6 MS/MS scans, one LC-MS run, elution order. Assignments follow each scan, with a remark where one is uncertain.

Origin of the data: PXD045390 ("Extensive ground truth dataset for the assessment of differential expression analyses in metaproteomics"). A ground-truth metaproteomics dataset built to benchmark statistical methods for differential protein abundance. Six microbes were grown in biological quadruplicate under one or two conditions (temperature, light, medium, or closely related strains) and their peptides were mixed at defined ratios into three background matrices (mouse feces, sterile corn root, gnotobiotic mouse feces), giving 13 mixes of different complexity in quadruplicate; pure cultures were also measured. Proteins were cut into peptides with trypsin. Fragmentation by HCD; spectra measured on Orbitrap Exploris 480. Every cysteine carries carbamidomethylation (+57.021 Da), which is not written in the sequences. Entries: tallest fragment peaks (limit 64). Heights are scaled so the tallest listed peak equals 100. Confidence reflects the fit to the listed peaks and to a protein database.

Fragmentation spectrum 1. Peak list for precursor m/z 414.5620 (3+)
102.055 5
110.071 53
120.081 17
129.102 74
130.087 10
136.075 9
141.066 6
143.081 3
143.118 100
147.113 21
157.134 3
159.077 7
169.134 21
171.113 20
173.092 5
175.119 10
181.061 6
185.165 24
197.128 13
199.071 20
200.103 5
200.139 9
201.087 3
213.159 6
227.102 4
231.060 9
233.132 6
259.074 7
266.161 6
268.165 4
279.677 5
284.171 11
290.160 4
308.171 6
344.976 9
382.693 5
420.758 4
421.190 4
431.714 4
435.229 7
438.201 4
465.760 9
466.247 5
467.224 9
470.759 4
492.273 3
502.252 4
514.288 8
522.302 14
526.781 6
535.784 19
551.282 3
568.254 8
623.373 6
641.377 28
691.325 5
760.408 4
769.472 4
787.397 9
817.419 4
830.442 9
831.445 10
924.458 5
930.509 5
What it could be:
1) AVSDMIRHRR isolated at M+1 | 30%
Ions assigned:
  110.071 imm. H
  143.118 a2
  171.113 b2
  175.119 y1
  492.273 y7^2
  526.781 y8-H2O^2
  535.784 y8^2

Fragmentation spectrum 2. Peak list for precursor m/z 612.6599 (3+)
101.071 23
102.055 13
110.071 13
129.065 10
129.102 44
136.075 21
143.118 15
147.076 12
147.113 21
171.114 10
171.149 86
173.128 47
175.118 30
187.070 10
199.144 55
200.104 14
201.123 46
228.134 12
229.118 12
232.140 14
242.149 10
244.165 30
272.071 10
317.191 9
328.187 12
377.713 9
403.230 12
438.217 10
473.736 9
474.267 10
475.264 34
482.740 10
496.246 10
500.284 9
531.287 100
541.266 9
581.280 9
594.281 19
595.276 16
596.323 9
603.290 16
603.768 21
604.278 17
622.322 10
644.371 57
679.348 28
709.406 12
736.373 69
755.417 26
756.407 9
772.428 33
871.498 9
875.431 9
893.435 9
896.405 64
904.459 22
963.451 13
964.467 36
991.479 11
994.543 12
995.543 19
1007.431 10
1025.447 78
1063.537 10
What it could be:
1) TVEKNGYTAVQLGAGQAK isolated at M+1 | 99%
Matched intensity: 42%
Residues whose order the peaks leave open: T1-V2, E3-T8, G15-A17
Ions assigned:
  101.071 imm. Q
  102.055 imm. E
  129.102 y1-H2O
  136.075 imm. Y
  147.113 y1
  173.128 a2
  201.123 b2
  242.149 int LGA
  403.230 y4
  438.217 b8-H2O^2
  473.736 b9-H2O^2
  474.267 y5
  482.740 b9^2
  531.287 y6
  644.371 y7
  736.373 b15-H2O^2
  772.428 y8
  871.498 y9
  875.431 b8-H2O
  893.435 b8
  964.467 b9
  1063.537 b10

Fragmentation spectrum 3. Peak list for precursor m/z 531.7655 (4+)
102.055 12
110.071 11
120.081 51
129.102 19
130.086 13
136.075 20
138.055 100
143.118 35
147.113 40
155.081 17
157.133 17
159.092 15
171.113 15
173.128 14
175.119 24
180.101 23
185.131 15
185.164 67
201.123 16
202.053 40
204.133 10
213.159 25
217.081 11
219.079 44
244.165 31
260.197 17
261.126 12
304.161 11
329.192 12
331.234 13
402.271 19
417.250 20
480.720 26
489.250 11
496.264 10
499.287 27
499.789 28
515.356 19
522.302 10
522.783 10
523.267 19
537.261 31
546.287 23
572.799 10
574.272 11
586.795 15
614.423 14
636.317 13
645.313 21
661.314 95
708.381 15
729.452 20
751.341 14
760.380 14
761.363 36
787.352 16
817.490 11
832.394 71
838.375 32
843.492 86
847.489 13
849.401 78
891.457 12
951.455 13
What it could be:
1) IM[Oxidation]AEQPHHLVISDFNMPK isolated at M+1 | 90%
2) IMSEQPHHLVISDFNMPK isolated at M+1 | 10%
Matched intensity: 21%
Residues whose order the peaks leave open: I1-M2, A3-H8, N15-M16
Ions assigned for the leading candidate:
  102.055 imm. E
  110.071 imm. H
  120.081 imm. F
  129.102 y1-H2O
  130.086 y1-NH3
  147.113 y1
  244.165 y2
  261.126 b2
  480.720 b8^2
  489.250 y4
  537.261 b9^2
  586.795 b10^2
  636.317 y5
  751.341 y6
  838.375 y7
  951.455 y8

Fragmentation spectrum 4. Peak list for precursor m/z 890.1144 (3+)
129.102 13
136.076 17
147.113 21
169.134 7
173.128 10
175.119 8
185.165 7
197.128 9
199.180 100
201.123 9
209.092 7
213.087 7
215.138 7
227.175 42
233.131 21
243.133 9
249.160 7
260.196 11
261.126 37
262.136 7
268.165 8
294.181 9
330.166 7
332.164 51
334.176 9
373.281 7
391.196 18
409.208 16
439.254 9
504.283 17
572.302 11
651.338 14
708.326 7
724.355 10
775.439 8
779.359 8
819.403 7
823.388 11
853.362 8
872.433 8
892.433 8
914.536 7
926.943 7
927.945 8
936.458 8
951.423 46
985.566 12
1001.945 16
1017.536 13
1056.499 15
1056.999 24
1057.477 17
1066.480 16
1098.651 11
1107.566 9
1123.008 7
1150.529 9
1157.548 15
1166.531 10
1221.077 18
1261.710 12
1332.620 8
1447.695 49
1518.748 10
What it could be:
1) LIETVCVASYHDYVNQGDMVLLK isolated at M+1 | 90%
Matched intensity: 33%
Residues whose order the peaks leave open: E3-V5, C6-V7, A8-V14, N15-Q16, G17-V20
Ions assigned:
  129.102 y1-H2O
  136.076 imm. Y
  147.113 y1
  199.180 a2
  227.175 b2
  260.196 y2
  330.166 int ETV
  373.281 y3
  439.254 b4-H2O
  775.439 y7
  926.943 y16^2
  1017.536 y9
  1056.499 y18^2
  1056.999 y18^2 isotope
  1221.077 y21^2

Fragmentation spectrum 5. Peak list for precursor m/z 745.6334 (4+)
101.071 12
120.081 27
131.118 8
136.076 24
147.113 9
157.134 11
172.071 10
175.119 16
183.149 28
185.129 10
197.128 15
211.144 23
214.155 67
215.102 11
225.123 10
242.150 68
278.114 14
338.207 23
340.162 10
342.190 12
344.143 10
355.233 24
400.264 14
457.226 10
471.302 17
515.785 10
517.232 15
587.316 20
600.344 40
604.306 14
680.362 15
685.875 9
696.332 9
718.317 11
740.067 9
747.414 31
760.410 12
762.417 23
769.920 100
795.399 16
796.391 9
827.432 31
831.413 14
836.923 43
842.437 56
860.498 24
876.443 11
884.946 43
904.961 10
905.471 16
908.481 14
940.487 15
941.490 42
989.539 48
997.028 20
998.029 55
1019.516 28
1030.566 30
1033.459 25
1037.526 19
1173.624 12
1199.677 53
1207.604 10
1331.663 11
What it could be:
1) GAGPALNDVIGNQVPIMFDNLPSSSSHIK isolated at M+1 | 90%
Matched intensity: 14%
Residues whose order the peaks leave open: G1-D8, G11-Q13, P15-M17, F18-L21, P22-I28
Ions assigned:
  101.071 a2
  120.081 imm. F
  147.113 y1
  696.332 b8
  795.399 b9
  836.923 y15^2
  842.437 y8
  908.481 b10
  1207.604 b13
  1331.663 y12

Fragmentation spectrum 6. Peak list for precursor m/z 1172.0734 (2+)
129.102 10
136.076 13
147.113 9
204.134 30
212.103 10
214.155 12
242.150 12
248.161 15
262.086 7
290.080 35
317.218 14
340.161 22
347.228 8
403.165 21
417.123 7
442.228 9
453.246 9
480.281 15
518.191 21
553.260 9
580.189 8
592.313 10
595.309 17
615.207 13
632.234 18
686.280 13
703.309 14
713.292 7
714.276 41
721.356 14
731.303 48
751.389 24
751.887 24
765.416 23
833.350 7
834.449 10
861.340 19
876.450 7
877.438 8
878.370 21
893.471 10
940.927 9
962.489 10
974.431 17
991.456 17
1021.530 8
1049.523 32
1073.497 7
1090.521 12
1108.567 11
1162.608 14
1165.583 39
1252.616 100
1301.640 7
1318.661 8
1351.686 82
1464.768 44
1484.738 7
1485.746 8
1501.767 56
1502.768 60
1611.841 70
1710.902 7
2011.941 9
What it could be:
1) CELDNVFIVSGSQQGLDYLGK isolated at M+1 | 50%
2) CEIDNVFIVSGSQQGLDYLGK isolated at M+1 | 50%
Ions assigned for the leading candidate:
  129.102 y1-H2O
  136.076 imm. Y
  147.113 y1
  204.134 y2
  262.086 a2
  290.080 b2
  317.218 y3
  403.165 b3
  442.228 int LDNV
  480.281 y4
  518.191 b4
  595.309 y5
  615.207 b5-NH3
  632.234 b5
  703.309 a6
  713.292 b6-H2O
  714.276 b6-NH3
  731.303 b6
  765.416 y7
  861.340 b7-NH3
  876.450 y8-NH3
  878.370 b7
  893.471 y8
  974.431 b8-NH3
  991.456 b8
  1021.530 y9
  1073.497 b9-NH3
  1090.521 b9
  1108.567 y10
  1165.583 y11
  1252.616 y12
  1351.686 y13
  1464.768 y14
  1611.841 y15
  1710.902 y16